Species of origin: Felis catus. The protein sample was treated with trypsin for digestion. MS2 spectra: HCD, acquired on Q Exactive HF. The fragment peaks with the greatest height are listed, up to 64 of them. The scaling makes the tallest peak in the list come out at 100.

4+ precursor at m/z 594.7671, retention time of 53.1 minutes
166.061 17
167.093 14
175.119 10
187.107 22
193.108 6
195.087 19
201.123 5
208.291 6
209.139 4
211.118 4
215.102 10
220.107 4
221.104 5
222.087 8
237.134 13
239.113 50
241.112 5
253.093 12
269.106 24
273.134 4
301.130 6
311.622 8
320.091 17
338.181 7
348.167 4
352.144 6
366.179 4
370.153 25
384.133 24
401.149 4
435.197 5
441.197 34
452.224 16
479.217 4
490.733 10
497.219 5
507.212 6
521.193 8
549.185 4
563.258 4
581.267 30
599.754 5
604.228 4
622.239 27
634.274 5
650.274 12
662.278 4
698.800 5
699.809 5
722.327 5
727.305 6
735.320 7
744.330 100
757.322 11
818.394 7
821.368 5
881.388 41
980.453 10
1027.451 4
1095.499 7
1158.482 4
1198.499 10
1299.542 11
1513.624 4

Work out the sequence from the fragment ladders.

Neutral mass 2375.039 Da (precursor m/z 594.7671, 4+).

Reading the y ions from the C-terminus, with water plus a proton (19.018) as the start:
y1 175.119: +156.101 = R
y2 338.181: +163.062 = Y
y3 452.224: +114.043 = N
y4 581.267: +129.043 = E
y5 744.330: +163.063 = Y
y6 881.388: +137.058 = H
y7 980.453: +99.065 = V
y ion 1198.499: +218.046 = a stretch that the mass alone does not identify
y ion 1299.542: +101.043 = T
y ion 1513.624: +214.082 = a gap, perhaps D + V
Interval from the last y ion to the full peptide (MH+): 862.42 = a stretch that the mass alone does not identify

b fragments, read from the N-terminus, starting with one proton (1.007):
b2 239.113: +238.106 = a gap, perhaps H + T
b3 370.153: +131.040 = M
b4 507.212: +137.059 = H
b5 622.239: +115.027 = D
b6 735.320: +113.081 = L/I

Joining the ladders at b 735.320 and y 1513.624: 128.11 = K

So far the sequence reads [238.106 Da]MHDLK[214.082 Da]T[218.046 Da]VHYENYR, with masses in place of the unread parts. Leu and Ile weigh the same, so both are written L.

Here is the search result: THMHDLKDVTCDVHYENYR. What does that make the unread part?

Gap 238.106 -> TH (238.107)
Gap 214.082 -> DV (214.095)
Gap 218.046 -> CD (218.036)
Calculated mass 2375.042 Da; observed 2375.039 Da.

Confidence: 99%
Peak labels:
175.119: y1
187.107: DV-CO internal
201.123: VT internal
209.139: VH-CO internal
211.118: a2
215.102: DV internal
221.104: b2-H2O
237.134: VH internal
239.113: b2
241.112: HM-CO internal
253.093: HD internal
269.106: HM internal
273.134: HY-CO internal
301.130: HY internal
311.622: b5²⁺
320.091: TCD internal
338.181: y2
352.144: b3-H2O
366.179: HDL internal
370.153: b3
384.133: MHD internal
435.197: y3-NH3
441.197: y6²⁺
452.224: y3
479.217: a4
490.733: y7²⁺
497.219: MHDL internal
507.212: b4
521.193: HMHD internal
563.258: y4-H2O
581.267: y4
599.754: y9²⁺
604.228: b5-H2O
622.239: b5
650.274: y10²⁺
698.800: b12²⁺
699.809: y11²⁺
727.305: y5-NH3
735.320: b6
744.330: y5
757.322: y12²⁺
821.368: y13²⁺
881.388: y6
980.453: y7
1198.499: y9
1299.542: y10
1513.624: y12